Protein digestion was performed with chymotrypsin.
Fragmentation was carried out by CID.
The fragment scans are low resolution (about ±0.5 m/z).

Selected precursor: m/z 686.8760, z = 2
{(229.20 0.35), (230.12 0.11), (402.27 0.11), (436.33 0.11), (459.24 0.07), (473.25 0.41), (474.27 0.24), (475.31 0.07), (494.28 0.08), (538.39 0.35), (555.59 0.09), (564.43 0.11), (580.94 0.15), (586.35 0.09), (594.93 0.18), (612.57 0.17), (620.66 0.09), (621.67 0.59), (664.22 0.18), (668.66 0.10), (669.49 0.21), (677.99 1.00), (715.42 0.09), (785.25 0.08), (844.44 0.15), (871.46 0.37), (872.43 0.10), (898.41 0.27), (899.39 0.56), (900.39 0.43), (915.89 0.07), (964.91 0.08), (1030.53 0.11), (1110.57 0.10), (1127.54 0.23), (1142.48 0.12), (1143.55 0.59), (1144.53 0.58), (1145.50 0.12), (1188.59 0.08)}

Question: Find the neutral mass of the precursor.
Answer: By the relation M = (m/z − 1.00728) × 2, M is 1371.737 Da.

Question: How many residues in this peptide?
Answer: Residue count: 12.

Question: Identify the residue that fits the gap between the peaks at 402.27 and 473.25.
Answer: A residue mass of 71.04, that of alanine (A), matches the observed gap of 70.98.

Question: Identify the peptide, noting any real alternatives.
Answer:
1. QTISVEELARNL (0.99)

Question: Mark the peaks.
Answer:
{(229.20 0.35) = none, (230.12 0.11) = b2+, (402.27 0.11) = y3+, (436.33 0.11) = none, (459.24 0.07) = none, (473.25 0.41) = y4+, (474.27 0.24) = none, (475.31 0.07) = none, (494.28 0.08) = none, (538.39 0.35) = none, (555.59 0.09) = none, (564.43 0.11) = b10++, (580.94 0.15) = none, (586.35 0.09) = y5+, (594.93 0.18) = none, (612.57 0.17) = none, (620.66 0.09) = none, (621.67 0.59) = none, (664.22 0.18) = none, (668.66 0.10) = none, (669.49 0.21) = none, (677.99 1.00) = prec-H2O++, (715.42 0.09) = y6+, (785.25 0.08) = none, (844.44 0.15) = y7+, (871.46 0.37) = none, (872.43 0.10) = none, (898.41 0.27) = none, (899.39 0.56) = none, (900.39 0.43) = none, (915.89 0.07) = none, (964.91 0.08) = none, (1030.53 0.11) = y9+, (1110.57 0.10) = b10-NH3+, (1127.54 0.23) = b10+, (1142.48 0.12) = none, (1143.55 0.59) = y10+, (1144.53 0.58) = none, (1145.50 0.12) = none, (1188.59 0.08) = none}

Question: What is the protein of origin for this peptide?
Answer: Growth arrest-specific protein 6 (GAS6, Q14393), residues 380 to 391.

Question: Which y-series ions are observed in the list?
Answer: y3, y4, y5, y6, y7, y9 and y10.

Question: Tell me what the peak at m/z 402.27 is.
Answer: The ion observed at m/z 402.27 is y3+. It represents the last 3 residues (RNL), charge 1+.

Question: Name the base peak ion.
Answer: The m/z 677.99 peak is prec-H2O++, meaning the whole peptide after loss of water.